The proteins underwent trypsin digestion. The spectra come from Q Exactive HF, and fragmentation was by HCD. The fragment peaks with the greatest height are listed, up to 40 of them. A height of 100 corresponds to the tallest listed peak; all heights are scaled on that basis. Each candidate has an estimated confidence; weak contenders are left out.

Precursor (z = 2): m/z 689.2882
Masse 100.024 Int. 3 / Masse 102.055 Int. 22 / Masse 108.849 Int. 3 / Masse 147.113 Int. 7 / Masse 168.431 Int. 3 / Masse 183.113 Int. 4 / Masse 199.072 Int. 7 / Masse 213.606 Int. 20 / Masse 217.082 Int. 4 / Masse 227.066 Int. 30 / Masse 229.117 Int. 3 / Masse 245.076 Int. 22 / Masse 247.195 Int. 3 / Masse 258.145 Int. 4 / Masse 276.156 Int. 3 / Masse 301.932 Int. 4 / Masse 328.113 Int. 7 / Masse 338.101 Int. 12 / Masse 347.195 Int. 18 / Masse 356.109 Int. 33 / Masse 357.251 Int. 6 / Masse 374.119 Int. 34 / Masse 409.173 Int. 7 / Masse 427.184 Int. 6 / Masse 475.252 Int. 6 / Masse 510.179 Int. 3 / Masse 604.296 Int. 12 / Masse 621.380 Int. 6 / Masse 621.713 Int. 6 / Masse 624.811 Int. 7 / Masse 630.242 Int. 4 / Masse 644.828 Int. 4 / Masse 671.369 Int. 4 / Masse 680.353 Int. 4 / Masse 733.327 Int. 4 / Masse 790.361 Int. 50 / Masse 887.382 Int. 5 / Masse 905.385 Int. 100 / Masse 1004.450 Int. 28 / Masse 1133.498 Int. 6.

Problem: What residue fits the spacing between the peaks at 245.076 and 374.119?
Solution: gap=129.043; residue=glutamate (E); residue mass=129.043

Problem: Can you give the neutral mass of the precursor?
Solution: From (m/z − 1.00728) × 2 we get 1376.562 Da.

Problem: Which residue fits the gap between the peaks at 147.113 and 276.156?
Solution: The gap equals 129.043 and corresponds to glutamate (E), which has a residue mass of 129.043.

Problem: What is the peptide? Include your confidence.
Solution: EDEVDGEEQAEK 0.99

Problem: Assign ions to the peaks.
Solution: [(102.055, "a1"), (147.113, "y1"), (217.082, "a2"), (227.066, "b2-H2O"), (229.117, "EV internal"), (245.076, "b2"), (258.145, "y2-H2O"), (276.156, "y2"), (347.195, "y3"), (356.109, "b3-H2O"), (374.119, "b3"), (475.252, "y4"), (604.296, "y5"), (733.327, "y6"), (790.361, "y7"), (887.382, "y8-H2O"), (905.385, "y8"), (1004.450, "y9"), (1133.498, "y10")]

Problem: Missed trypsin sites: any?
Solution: No missed cleavages.

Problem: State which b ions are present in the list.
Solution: b2 and b3.